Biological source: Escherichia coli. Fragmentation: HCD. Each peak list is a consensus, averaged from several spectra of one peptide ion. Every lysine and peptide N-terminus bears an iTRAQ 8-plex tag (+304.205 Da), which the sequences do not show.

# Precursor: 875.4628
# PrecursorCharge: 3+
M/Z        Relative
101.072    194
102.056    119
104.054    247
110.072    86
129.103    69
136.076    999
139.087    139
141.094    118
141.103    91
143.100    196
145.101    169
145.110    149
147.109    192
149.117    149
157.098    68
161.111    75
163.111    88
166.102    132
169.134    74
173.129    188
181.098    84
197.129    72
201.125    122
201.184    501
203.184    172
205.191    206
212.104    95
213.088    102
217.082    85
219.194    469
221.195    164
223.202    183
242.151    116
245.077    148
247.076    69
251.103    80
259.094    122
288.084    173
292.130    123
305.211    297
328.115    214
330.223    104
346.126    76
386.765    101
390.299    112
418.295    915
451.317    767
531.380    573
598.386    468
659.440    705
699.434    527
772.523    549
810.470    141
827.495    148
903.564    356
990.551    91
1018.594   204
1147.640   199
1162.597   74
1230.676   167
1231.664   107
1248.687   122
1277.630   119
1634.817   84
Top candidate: LIQLMN[Deamidated]ETVDGDYQTFK
Probability: 99%
Next best: nothing close
PTMs: deamidation on N6; Formula: C103[13C]14H186N26[15N]2O37S; Calculated mass: 2623.3665 Da; Intensity explained: 69%; Cleavages seen: 15 of 16; Protein match: Pyruvate dehydrogenase E1 component (aceE, P0AFG8); Protein positions: 311-327; Protein's organism: Escherichia coli
Peaks accounted for:
101.072 → immonium Q
102.056 → immonium E
104.054 → immonium M
136.076 → immonium Y
173.129 → int(TV-CO)
201.125 → int(TV)
217.082 → int(N[Deamidated]E-CO)
242.151 → int(IQ)
245.077 → int(N[Deamidated]E)
247.076 → int(MN[Deamidated])
288.084 → int(DGD)
292.130 → int(YQ)
305.211 → whole tag
328.115 → int(N[Deamidated]ET-H2O)
346.126 → int(N[Deamidated]ET)
390.299 → a1
418.295 → b1
451.317 → y1
531.380 → b2
598.386 → y2
659.440 → b3
699.434 → y3
772.523 → b4
810.470 → y4-NH3
827.495 → y4
903.564 → b5
990.551 → y5
1018.594 → b6
1147.640 → b7
1162.597 → y7
1230.676 → b8-H2O
1231.664 → b8-NH3
1248.687 → b8
1277.630 → y8
1634.817 → b12